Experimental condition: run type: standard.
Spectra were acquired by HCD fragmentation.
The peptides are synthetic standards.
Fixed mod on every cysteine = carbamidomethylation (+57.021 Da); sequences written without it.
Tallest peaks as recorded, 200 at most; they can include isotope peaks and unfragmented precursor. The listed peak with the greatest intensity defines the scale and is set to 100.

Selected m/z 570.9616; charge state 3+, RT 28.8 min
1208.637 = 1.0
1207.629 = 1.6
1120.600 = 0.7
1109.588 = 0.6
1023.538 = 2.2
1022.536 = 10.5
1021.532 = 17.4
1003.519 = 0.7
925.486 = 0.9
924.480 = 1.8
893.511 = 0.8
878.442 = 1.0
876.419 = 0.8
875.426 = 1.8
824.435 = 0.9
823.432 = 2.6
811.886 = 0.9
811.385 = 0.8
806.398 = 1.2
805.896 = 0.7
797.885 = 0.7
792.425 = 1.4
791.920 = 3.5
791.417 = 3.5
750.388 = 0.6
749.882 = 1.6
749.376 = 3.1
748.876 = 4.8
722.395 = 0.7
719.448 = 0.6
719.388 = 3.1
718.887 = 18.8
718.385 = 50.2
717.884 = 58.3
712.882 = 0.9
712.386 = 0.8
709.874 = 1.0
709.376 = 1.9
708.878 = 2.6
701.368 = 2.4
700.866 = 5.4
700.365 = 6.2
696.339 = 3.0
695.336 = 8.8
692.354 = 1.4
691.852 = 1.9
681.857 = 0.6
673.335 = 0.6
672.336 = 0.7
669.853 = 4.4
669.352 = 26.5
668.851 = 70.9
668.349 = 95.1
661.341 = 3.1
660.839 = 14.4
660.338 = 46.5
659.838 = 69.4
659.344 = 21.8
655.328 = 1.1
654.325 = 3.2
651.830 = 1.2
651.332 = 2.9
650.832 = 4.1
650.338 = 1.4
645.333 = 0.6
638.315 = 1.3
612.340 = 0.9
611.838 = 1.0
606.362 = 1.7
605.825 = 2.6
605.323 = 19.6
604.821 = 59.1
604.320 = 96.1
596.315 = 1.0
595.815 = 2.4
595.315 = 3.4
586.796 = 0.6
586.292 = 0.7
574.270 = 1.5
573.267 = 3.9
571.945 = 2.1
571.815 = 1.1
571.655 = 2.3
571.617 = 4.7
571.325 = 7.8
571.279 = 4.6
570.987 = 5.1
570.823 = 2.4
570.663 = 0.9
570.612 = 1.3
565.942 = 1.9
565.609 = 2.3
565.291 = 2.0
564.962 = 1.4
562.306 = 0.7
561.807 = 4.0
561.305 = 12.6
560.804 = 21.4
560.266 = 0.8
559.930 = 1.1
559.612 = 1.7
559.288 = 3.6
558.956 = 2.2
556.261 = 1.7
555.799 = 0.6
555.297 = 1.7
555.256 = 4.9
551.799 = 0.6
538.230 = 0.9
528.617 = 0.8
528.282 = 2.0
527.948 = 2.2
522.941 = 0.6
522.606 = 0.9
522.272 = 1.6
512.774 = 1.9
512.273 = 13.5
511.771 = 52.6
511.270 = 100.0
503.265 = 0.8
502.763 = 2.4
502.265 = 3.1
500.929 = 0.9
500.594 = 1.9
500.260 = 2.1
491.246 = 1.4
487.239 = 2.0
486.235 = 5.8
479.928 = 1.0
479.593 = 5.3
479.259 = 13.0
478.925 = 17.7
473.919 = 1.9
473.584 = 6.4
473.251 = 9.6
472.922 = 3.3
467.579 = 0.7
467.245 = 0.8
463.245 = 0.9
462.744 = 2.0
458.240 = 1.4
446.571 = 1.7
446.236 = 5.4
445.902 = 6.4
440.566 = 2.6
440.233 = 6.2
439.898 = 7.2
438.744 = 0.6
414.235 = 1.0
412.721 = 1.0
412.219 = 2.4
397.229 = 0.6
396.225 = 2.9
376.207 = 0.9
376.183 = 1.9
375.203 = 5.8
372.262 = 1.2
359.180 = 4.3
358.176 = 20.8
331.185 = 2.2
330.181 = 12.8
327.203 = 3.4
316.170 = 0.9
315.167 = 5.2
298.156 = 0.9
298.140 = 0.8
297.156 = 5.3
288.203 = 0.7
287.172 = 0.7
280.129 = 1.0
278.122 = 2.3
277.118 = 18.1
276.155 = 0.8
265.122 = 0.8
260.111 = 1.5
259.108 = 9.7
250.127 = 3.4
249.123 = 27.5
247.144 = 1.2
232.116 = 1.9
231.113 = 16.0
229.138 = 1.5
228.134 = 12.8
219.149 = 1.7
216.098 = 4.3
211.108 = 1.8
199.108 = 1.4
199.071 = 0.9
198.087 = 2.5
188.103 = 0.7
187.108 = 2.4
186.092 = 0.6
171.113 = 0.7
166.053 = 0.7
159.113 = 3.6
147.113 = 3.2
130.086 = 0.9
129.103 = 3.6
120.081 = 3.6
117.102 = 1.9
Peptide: EFVQSVPTKGFNTEK (99%)
PTMs: none | Chemical formula: C77H119N19O25 | Monoisotopic mass: 1709.8625 Da | Error: +0.3 ppm | Measured neutral mass: 1709.863 Da | Order taken from the database: N12-T13
Fragment ions:
* 147.11 = y1+
* 276.16 = y2+
* 491.25 = y4+
* 638.32 = y5+
* 695.34 = y6+
* 823.43 = y7+
* 412.22 = y7++
* 924.48 = y8+
* 462.74 = y8++
* 1021.53 = y9+
* 511.27 = y9++
* 1120.60 = y10+
* 560.80 = y10++
* 1207.63 = y11+
* 604.32 = y11++
* 668.35 = y12++
* 445.90 = y12+++
* 717.88 = y13++
* 478.93 = y13+++
* 791.42 = y14++
* 527.95 = y14+++
* 277.12 = b2+
* 376.18 = b3+
* 129.10 = y1-H2O+
* 130.09 = y1-NH3+
* 806.40 = y7-NH3+
* 1003.52 = y9-H2O+
* 502.27 = y9-H2O++
* 551.80 = y10-H2O++
* 595.32 = y11-H2O++
* 659.34 = y12-H2O++
* 659.84 = y12-NH3++
* 708.88 = y13-H2O++
* 259.11 = b2-H2O+
* 358.18 = b3-H2O+
* 486.24 = b4-H2O+
* 573.27 = b5-H2O+
* 672.34 = b6-H2O+
* 500.26 = b9-NH3++
* 249.12 = a2+
* 564.96 = parent-H2O+++
* 565.29 = parent-NH3+++
* 159.11 = int. SV-CO
* 171.11 = int. PT-CO
* 187.11 = int. SV
* 188.10 = int. QS-CO
* 198.09 = int. QS-H2O
* 199.11 = int. PT
* 216.10 = int. QS
* 219.15 = int. FV-CO
* 228.13 = int. VQ
* 247.14 = int. FV
* 287.17 = int. TKG
* 297.16 = int. VQS-H2O
* 315.17 = int. VQS
* 327.20 = int. PTK
* 375.20 = int. FVQ
* 414.24 = int. VQSV
* 645.33 = int. PTKGFN
* 120.08 = imm(F)
* 229.14 = int. VQ M+1
* 250.13 = a2+ M+1
* 260.11 = b2-H2O+ M+1
* 278.12 = b2+ M+1
* 298.16 = int. VQS-H2O M+1
* 316.17 = int. VQS M+1
* 359.18 = b3-H2O+ M+1
* 376.21 = int. FVQ M+1
* 412.72 = y7++ M+1
* 446.24 = y12+++ M+1
* 446.57 = y12+++ M+2
* 463.25 = y8++ M+1
* 479.26 = y13+++ M+1
* 479.59 = y13+++ M+2
* 479.93 = y13+++ M+3
* 487.24 = b4-H2O+ M+1
* 502.76 = y9-H2O++ M+1
* 503.27 = y9-H2O++ M+2
* 511.77 = y9++ M+1
* 512.27 = y9++ M+2
* 512.77 = y9++ M+3
* 528.28 = y14+++ M+1
* 528.62 = y14+++ M+2
* 561.31 = y10++ M+1
* 561.81 = y10++ M+2
* 562.31 = y10++ M+3
* 574.27 = b5-H2O+ M+1
* 595.82 = y11-H2O++ M+1
* 596.32 = y11-H2O++ M+2
* 604.82 = y11++ M+1
* 605.32 = y11++ M+2
* 605.83 = y11++ M+3
* 660.34 = y12-NH3++ M+1
* 660.84 = y12-NH3++ M+2
* 661.34 = y12-NH3++ M+3
* 668.85 = y12++ M+1
* 669.35 = y12++ M+2
* 669.85 = y12++ M+3
* 696.34 = y6+ M+1
* 709.38 = y13-H2O++ M+1
* 709.87 = y13-H2O++ M+2
* 718.39 = y13++ M+1
* 718.89 = y13++ M+2
* 719.39 = y13++ M+3
* 791.92 = y14++ M+1
* 792.43 = y14++ M+2
* 824.44 = y7+ M+1
* 925.49 = y8+ M+1
* 1022.54 = y9+ M+1
* 1023.54 = y9+ M+2
* 1208.64 = y11+ M+1